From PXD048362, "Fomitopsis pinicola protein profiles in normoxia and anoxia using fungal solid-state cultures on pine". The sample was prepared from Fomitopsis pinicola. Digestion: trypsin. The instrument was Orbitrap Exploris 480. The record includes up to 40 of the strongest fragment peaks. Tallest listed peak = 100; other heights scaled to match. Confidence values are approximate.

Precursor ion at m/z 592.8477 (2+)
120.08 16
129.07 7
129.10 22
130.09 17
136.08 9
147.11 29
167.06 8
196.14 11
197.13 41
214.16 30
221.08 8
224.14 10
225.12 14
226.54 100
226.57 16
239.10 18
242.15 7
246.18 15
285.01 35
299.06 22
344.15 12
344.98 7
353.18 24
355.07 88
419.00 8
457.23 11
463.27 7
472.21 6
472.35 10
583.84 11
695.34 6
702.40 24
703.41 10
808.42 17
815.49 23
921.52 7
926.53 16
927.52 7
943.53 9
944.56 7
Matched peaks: 147.11 -> y1 +K, 246.18 -> y2 +V, 472.35 -> y4 +LL, 702.40 -> y6 +DD, 815.49 -> y7 +I, 943.53 -> y8 +Q, 242.15 -> b2 +QL, 129.10 -> y1-H2O, 130.09 -> y1-NH3, 926.53 -> y8-NH3, 463.27 -> y8-H2O++, 224.14 -> b2-H2O, 225.12 -> b2-NH3, 353.18 -> b3-NH3, 695.34 -> b6-H2O, 808.42 -> b7-H2O, 921.52 -> b8-H2O, 214.16 -> a2, 583.84 -> prec-H2O++, 344.15 -> internal IDD, 457.23 -> internal IDDL, 472.21 -> internal QIDD
Top hit: QLQIDDLLVK
ID confidence: 99%
Alternatives: none close
Mods: none
Molecular formula: C53H93N13O17
Theoretical neutral mass: 1183.6812 Da
Error: -0.3 ppm
Matched intensity: 44%
Bond coverage: 6 of 9
Protein match: Cytoskeleton assembly control protein (FOMPIDRAFT_1144834, S8EA64)
Stretches of unproven order: Q1-L2